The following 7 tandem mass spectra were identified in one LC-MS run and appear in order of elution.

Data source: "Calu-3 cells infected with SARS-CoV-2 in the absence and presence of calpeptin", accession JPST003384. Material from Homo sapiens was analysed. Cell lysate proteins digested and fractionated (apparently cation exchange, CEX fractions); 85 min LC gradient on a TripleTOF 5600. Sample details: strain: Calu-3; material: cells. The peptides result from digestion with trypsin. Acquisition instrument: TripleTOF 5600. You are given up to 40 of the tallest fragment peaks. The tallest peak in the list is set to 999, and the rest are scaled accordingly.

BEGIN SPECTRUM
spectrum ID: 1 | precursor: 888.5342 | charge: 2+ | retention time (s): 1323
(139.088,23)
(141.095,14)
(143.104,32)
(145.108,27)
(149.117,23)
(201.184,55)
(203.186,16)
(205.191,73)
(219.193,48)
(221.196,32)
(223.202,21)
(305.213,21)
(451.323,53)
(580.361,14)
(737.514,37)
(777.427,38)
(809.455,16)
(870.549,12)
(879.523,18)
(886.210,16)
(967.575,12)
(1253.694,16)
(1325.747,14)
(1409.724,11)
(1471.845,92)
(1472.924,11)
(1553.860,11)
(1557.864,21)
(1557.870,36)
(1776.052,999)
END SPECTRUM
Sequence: (itraq8)-K(itraq8)TETQEK(itraq8)
Estimated confidence: very likely
Not ruled out: none
Cleavages seen: 4 of 6
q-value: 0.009
Neutral mass: 1775.054 Da
Stretches of unproven order: T2-E3, T4-Q5
Fragment ions: 305.213 -> tag ion, 451.323 -> y(1)+, 580.361 -> y(2)+, 737.514 -> b(1)+, 809.455 -> y(4)+, 879.523 -> precursor-H2O++, 1325.747 -> b(6)+, 1776.052 -> precursor+

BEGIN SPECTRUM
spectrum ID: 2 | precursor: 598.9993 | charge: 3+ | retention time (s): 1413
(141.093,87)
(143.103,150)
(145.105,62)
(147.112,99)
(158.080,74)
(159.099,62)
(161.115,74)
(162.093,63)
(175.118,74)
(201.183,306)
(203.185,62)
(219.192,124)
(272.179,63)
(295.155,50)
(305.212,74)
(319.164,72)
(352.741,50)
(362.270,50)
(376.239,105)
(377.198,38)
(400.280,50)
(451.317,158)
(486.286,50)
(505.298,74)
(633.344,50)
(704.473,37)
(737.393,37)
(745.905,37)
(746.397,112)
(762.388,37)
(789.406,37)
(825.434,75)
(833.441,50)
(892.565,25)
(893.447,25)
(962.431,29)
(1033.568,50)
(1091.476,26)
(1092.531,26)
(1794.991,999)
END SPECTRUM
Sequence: (itraq8)-AEQEAEEPRK(itraq8)
Estimated confidence: very likely
Not ruled out: none
Cleavages seen: 6 of 9
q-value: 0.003
Organism: Homo sapiens
Neutral mass: 1793.976 Da
Stretches of unproven order: A1-E2, P8-R9
Fragment ions: 305.212 -> tag ion, 352.741 -> y(3)++, 451.317 -> y(1)+, 505.298 -> b(2)+, 633.344 -> b(3)+, 704.473 -> y(3)+, 762.388 -> b(4)+, 833.441 -> b(5)+, 1794.991 -> precursor+

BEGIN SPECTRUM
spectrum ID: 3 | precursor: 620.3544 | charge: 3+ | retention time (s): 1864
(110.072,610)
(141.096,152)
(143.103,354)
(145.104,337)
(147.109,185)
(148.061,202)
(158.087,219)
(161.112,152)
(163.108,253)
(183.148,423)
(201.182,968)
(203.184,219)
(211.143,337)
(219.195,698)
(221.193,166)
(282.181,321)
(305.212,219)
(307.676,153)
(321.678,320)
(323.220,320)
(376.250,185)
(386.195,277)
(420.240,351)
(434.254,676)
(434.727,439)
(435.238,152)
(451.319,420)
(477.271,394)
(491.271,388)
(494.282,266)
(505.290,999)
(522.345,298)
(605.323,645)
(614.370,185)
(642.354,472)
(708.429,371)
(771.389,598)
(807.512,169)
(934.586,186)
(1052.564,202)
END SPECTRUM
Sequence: (itraq8)-EAHEPLAVADAK(itraq8)
Estimated confidence: near certain
Not ruled out: none
Cleavages seen: 10 of 11
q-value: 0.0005
Organism: Homo sapiens
Neutral mass: 1858.041 Da
Stretches of unproven order: A9-D10
Fragment ions: 110.072 -> immonium H, 183.148 -> internal PL-CO, 211.143 -> internal PL, 282.181 -> internal PLA, 305.212 -> tag ion, 321.678 -> b(3)++, 386.195 -> b(4)++, 434.254 -> b(1)+, 434.727 -> b(5)++, 451.319 -> y(1)+, 491.271 -> b(6)++, 505.290 -> b(2)+, 522.345 -> y(2)+, 642.354 -> b(3)+, 708.429 -> y(4)+, 771.389 -> b(4)+, 1052.564 -> b(7)+

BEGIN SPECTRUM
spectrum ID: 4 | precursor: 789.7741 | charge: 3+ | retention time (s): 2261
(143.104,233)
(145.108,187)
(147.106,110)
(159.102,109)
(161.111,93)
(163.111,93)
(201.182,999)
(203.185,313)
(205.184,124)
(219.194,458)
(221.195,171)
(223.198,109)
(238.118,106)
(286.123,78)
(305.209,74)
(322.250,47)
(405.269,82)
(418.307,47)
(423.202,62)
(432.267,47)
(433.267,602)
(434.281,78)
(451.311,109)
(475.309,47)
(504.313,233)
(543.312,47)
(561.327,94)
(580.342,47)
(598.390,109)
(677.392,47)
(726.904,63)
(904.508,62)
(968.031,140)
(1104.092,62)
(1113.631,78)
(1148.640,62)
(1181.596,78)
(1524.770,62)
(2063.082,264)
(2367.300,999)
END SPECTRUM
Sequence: (itraq8)-QAGPASVPLRTEEEFK(itraq8)
Estimated confidence: very likely
Not ruled out: none
Cleavages seen: 6 of 15
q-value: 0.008
Organism: Homo sapiens
Neutral mass: 2366.300 Da
Stretches of unproven order: P4-V7, P8-E14
Fragment ions: 405.269 -> a(1)+, 433.267 -> b(1)+, 451.311 -> y(1)+, 504.313 -> b(2)+, 543.312 -> b(3)-H2O+, 561.327 -> b(3)+, 598.390 -> y(2)+, 726.904 -> y(9)++, 968.031 -> y(15)++

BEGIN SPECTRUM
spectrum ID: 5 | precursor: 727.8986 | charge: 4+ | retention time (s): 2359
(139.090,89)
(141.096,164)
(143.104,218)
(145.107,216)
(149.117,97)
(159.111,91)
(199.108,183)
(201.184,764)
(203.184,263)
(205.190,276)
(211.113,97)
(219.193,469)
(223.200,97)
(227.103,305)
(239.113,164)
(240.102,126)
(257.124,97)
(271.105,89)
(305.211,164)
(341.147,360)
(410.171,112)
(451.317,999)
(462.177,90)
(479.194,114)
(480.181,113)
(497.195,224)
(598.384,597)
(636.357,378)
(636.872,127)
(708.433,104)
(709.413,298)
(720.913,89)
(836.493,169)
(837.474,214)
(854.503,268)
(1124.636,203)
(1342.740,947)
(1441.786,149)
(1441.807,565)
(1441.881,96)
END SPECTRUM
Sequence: (itraq8)-EK(itraq8)EEFAVPENSSVQQFK(itraq8)
Estimated confidence: very likely
Not ruled out: none
Cleavages seen: 7 of 16
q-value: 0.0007
Neutral mass: 2907.565 Da
Stretches of unproven order: E1-E4, P8-V13
Fragment ions: 199.108 -> internal PE-CO, 227.103 -> internal PE, 257.124 -> internal QQ, 305.211 -> tag ion, 451.317 -> y(1)+, 598.384 -> y(2)+, 636.357 -> b(5)++, 708.433 -> y(3)-H2O+, 709.413 -> y(3)-NH3+, 836.493 -> y(4)-H2O+, 837.474 -> y(4)-NH3+, 854.503 -> y(4)+, 1124.636 -> b(4)+, 1342.740 -> b(6)+, 1441.807 -> b(7)+

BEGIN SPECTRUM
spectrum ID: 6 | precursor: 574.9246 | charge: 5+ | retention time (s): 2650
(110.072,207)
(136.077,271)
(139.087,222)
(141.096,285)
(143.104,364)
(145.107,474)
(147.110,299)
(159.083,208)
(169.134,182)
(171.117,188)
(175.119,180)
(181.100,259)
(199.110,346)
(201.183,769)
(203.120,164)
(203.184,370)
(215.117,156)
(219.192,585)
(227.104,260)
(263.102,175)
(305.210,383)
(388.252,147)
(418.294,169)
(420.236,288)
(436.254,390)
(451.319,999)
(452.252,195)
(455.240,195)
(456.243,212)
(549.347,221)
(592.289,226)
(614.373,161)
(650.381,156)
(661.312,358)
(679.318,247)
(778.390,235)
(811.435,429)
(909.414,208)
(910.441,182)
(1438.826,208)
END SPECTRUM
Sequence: (itraq8)-DGDSVMVLPTIPEEEAK(itraq8)K(itraq8)
Estimated confidence: very likely
Not ruled out: none
Cleavages seen: 7 of 17
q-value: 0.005
Organism: Homo sapiens
Neutral mass: 2869.587 Da
Stretches of unproven order: G2-D3, V7-I11, P12-K17
Fragment ions: 305.210 -> tag ion, 420.236 -> b(1)+, 451.319 -> y(1)+, 592.289 -> b(3)+, 661.312 -> b(4)-H2O+, 679.318 -> b(4)+, 778.390 -> b(5)+, 909.414 -> b(6)+, 1438.826 -> y(7)+

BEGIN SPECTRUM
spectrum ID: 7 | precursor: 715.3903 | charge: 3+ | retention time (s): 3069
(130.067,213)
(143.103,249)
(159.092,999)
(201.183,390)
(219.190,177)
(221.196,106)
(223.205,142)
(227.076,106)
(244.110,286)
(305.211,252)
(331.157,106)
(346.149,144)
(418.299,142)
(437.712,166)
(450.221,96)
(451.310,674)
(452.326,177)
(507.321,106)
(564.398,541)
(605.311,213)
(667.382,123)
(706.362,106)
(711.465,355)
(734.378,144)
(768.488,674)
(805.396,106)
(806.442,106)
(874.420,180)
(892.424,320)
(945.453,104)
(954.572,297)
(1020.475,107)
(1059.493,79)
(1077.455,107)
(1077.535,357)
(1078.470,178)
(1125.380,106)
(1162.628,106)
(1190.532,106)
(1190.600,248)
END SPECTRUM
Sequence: (itraq8)-GQDEASAGGIWGFIK(itraq8)
Estimated confidence: near certain
Not ruled out: none
Cleavages seen: 9 of 14
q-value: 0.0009
Organism: Homo sapiens
Neutral mass: 2143.149 Da
Stretches of unproven order: G1-D3, E4-A5, A7-G8, G9-I10
Fragment ions: 159.092 -> immonium W, 305.211 -> tag ion, 451.310 -> y(1)+, 564.398 -> y(2)+, 605.311 -> b(3)+, 711.465 -> y(3)+, 768.488 -> y(4)+, 805.396 -> b(5)+, 874.420 -> b(6)-H2O+, 892.424 -> b(6)+, 945.453 -> b(7)-H2O+, 954.572 -> y(5)+, 1020.475 -> b(8)+, 1059.493 -> b(9)-H2O+, 1190.600 -> b(10)+